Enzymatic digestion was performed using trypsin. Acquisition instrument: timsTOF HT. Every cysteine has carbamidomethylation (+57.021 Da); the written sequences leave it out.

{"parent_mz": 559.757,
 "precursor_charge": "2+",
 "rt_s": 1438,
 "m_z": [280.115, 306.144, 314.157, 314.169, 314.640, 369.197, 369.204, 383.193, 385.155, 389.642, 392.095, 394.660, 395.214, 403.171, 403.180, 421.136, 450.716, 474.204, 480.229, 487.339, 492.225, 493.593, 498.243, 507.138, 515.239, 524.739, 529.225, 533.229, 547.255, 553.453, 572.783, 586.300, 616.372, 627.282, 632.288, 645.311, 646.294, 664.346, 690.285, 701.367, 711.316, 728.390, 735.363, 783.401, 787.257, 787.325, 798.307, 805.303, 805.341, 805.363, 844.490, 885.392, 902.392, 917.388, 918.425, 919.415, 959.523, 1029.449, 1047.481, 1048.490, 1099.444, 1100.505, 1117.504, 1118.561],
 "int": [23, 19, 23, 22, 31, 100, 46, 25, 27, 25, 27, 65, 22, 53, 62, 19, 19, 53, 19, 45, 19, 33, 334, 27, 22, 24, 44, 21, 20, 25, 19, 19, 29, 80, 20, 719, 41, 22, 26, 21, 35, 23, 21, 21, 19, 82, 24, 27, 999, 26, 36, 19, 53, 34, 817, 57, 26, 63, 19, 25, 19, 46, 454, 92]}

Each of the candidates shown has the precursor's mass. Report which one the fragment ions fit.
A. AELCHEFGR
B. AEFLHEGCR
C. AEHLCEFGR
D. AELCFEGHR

D (AELCFEGHR). Matching the b and y ions to the spectrum gives 7 for A, 2 for B, 2 for C and 9 for D.

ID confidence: near certain
Fragment annotation:
369.197  y(3)
498.243  y(4)
645.311  y(5)
805.341  y(6)
403.171  y(6)(2+)
918.425  y(7)
1047.481  y(8)
314.169  b(3)
474.204  b(4)
480.229  y(4)-H2O
314.157  y(5)-H2O(2+)
314.640  y(5)-NH3(2+)
787.325  y(6)-H2O
394.660  y(6)-NH3(2+)
450.716  y(7)-H2O(2+)
1029.449  y(8)-H2O
515.239  y(8)-H2O(2+)
1048.490  y(8) M+1